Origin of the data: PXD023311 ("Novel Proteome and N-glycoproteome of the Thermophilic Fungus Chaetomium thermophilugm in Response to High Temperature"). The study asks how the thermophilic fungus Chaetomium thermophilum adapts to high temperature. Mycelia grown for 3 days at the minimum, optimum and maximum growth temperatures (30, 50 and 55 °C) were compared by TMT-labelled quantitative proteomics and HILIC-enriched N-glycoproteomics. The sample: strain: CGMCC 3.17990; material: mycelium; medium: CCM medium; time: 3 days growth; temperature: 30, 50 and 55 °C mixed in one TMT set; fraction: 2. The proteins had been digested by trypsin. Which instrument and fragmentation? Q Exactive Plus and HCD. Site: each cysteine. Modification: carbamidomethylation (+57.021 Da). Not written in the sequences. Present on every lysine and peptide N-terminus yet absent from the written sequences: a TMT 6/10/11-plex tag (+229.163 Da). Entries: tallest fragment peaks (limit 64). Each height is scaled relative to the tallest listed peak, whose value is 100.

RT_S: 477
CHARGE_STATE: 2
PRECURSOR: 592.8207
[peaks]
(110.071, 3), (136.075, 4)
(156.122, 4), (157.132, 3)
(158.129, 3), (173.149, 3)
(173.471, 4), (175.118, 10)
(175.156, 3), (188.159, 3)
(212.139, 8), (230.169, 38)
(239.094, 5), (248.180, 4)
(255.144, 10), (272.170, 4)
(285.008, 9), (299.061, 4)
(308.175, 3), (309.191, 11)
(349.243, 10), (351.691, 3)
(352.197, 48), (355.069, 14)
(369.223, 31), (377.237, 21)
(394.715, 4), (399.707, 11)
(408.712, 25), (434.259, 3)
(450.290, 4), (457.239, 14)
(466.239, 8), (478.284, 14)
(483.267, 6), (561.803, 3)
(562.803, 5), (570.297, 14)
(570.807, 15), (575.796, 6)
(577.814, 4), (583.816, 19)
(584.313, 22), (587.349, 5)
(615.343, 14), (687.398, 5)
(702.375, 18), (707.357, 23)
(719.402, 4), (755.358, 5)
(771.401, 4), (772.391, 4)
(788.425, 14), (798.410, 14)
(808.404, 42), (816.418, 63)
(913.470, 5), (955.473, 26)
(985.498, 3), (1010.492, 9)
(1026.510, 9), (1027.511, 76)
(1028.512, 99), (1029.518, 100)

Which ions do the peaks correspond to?
175.12 = y1 | 272.17 = y2 | 369.22 = y3 | 483.27 = y4 | 570.30 = y5 | 707.36 = y6 | 808.40 = y7 | 377.24 = b1 | 478.28 = b2 | 615.34 = b3 | 702.38 = b4 | 351.69 = b4 2+ | 816.42 = b5 | 408.71 = b5 2+ | 913.47 = b6 | 457.24 = b6 2+ | 255.14 = y2-NH3 | 352.20 = y3-NH3 | 466.24 = y4-NH3 | 798.41 = b5-H2O | 399.71 = b5-H2O 2+ | 349.24 = a1 | 450.29 = a2 | 587.35 = a3 | 788.43 = a5 | 583.82 = parent-H2O 2+ | 584.31 = parent-NH3 2+ | 110.07 = immonium H | 230.17 = whole tag

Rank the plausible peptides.
- FTHSNPPR	0.99